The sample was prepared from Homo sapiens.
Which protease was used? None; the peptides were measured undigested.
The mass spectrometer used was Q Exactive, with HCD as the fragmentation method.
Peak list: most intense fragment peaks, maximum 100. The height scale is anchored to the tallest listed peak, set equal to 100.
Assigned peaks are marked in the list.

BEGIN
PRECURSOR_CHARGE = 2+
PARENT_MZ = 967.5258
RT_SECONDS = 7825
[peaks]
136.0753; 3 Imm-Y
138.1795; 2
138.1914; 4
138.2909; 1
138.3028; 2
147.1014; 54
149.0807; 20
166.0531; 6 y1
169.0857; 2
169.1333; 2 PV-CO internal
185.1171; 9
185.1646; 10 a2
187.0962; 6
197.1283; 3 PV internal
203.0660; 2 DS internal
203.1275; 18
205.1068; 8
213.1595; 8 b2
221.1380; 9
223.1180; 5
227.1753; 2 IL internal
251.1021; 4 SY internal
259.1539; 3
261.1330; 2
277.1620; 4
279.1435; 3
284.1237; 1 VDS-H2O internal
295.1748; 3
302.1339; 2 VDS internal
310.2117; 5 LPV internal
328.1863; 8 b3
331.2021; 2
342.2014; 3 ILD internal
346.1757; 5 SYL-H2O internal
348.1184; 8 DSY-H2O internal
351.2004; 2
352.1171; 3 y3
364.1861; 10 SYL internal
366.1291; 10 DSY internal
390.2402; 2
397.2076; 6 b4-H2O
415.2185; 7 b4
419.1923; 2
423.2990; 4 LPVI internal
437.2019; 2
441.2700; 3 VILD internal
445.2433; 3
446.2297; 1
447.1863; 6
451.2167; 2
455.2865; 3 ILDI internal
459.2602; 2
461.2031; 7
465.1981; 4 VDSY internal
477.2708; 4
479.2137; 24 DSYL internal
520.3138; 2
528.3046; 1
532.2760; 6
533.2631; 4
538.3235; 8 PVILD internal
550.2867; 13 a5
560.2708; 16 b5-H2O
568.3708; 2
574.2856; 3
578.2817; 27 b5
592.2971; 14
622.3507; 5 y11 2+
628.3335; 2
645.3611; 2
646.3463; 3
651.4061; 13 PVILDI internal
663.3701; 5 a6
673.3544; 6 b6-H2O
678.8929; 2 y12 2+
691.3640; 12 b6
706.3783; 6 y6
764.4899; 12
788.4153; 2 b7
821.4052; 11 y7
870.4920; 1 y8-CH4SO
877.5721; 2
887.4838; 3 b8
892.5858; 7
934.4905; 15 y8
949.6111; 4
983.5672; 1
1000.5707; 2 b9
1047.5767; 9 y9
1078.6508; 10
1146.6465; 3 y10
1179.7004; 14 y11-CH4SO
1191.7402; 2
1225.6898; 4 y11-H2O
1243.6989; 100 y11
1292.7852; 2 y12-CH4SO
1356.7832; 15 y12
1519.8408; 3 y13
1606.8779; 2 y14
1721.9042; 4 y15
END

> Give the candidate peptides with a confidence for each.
{"IVDSYLPVILDIIKGEM[+15.9949]": 0.90}